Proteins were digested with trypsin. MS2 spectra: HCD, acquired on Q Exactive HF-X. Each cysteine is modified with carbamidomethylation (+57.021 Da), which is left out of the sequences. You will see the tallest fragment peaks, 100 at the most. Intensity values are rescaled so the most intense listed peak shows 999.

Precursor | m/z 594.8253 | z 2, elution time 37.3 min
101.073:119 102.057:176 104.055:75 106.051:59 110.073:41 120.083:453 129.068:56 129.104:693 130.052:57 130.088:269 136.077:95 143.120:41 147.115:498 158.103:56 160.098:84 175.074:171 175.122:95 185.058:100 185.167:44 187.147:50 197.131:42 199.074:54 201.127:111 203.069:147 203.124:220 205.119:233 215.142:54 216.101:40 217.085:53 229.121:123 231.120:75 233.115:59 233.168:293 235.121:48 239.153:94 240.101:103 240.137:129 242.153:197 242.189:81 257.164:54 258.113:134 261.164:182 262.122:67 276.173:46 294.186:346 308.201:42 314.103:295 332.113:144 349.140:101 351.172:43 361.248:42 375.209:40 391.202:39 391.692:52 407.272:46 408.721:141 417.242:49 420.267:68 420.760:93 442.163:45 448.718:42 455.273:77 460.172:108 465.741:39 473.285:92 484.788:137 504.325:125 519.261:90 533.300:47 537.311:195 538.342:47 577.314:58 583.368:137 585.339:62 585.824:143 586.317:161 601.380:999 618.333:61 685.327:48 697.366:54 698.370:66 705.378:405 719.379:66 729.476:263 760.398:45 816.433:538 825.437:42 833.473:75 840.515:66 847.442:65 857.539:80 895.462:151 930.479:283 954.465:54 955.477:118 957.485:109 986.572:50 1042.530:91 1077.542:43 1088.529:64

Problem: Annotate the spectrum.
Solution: 101.073 is imm. Q; 102.057 is imm. E; 120.083 is imm. F; 129.104 is y1-H2O+; 130.088 is y1-NH3+; 147.115 is y1+; 175.074 is a2+; 185.058 is b2-H2O+; 203.069 is b2+; 276.173 is y2-H2O+; 294.186 is y2+; 308.201 is int PPL; 314.103 is b3-H2O+; 332.113 is b3+; 391.692 is b7++; 407.272 is y3+; 420.760 is y7-NH3++; 442.163 is b4-H2O+; 455.273 is int PPLF; 460.172 is b4+; 484.788 is y8-H2O++; 504.325 is y4+; 537.311 is y9++; 585.824 is p-H2O++; 586.317 is p-NH3++; 601.380 is y5+; 685.327 is b6+; 729.476 is y6+; 840.515 is y7-NH3+; 857.539 is y7+; 895.462 is b8+; 986.572 is y8+; 1042.530 is b9+

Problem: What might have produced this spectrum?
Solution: DSEQKPPLFK
Chance of being right: 0.99

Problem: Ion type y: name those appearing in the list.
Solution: y1, y2, y3, y4, y5, y6, y7, y8 and y9.

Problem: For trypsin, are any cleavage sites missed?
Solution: No.

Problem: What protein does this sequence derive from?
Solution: ABC transporter ATP-binding protein (oppD, A0A1D2K3E4, Brochothrix thermosphacta), residues 301 to 310.